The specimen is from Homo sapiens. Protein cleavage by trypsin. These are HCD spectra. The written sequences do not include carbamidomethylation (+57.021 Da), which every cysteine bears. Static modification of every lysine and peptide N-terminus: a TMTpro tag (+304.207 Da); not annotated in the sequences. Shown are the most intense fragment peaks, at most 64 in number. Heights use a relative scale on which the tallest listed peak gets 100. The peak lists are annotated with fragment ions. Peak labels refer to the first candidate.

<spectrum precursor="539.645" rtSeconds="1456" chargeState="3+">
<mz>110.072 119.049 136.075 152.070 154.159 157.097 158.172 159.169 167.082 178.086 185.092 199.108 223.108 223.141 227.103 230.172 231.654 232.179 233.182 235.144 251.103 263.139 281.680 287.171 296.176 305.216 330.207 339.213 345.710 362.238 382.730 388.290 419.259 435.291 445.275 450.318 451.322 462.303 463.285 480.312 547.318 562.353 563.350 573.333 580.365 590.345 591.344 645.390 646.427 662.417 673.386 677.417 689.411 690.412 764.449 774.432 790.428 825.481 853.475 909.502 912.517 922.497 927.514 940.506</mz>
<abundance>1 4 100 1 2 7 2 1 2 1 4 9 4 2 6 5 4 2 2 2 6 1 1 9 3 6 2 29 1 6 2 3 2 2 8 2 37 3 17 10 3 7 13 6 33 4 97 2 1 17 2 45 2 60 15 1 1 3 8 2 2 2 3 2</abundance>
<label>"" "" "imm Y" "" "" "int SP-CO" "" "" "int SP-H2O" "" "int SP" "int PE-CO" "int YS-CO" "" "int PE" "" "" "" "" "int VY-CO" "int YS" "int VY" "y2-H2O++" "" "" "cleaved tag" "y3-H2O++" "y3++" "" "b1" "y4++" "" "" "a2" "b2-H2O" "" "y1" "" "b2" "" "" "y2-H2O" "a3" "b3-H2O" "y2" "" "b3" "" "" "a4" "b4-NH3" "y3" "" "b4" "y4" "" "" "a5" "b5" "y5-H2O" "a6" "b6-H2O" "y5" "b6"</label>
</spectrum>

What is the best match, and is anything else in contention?
GTQVYSPEK
Probability: 0.99
Other possibilities: nothing close

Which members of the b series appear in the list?
b1, b2, b3, b4, b5 and b6.

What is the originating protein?
U5 small nuclear ribonucleoprotein 200 kDa helicase (SNRNP200, O75643), residues 830 to 838.

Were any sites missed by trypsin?
No, none.